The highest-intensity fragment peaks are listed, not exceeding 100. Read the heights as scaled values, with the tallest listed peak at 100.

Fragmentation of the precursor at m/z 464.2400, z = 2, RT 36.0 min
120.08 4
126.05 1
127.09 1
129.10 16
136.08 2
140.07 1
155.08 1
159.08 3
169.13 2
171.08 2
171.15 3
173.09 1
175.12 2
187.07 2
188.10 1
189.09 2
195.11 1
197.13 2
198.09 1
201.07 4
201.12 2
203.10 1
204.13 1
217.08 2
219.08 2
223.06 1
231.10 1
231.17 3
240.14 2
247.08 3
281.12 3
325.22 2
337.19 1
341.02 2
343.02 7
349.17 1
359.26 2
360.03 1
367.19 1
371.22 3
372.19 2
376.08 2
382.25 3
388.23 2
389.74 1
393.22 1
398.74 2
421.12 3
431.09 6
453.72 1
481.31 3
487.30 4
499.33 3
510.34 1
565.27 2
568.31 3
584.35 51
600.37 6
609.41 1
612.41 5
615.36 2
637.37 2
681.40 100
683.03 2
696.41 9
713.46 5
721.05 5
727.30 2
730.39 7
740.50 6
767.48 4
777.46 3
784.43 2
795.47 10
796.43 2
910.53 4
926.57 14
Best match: MDPPVVNR - 99%
Elemental formula: C39H66N12O12S
Calculated mass: 926.4644 Da
Precursor mass error: +1.1 ppm
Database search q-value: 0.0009
Organism: Homo sapiens
Residues whose order the peaks leave open: V6-N7
Peak identities:
y6	681.40
y5	584.35
y4	487.30
b2	247.08
a2	219.08
internal PV-CO	169.13
y7	796.43
y1	175.12
internal PV	197.13
y3	388.23
internal PP	195.11

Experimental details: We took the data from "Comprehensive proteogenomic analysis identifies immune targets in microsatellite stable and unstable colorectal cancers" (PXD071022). Species of origin: Homo sapiens. Sample conditions: material: primary tumor tissue (colon); clinical group: colorectal adenocarcinoma; extract: HLA class I peptides (W6/32 immunoprecipitation). Digestion enzyme: none used. Analysis was carried out on Orbitrap Ascend.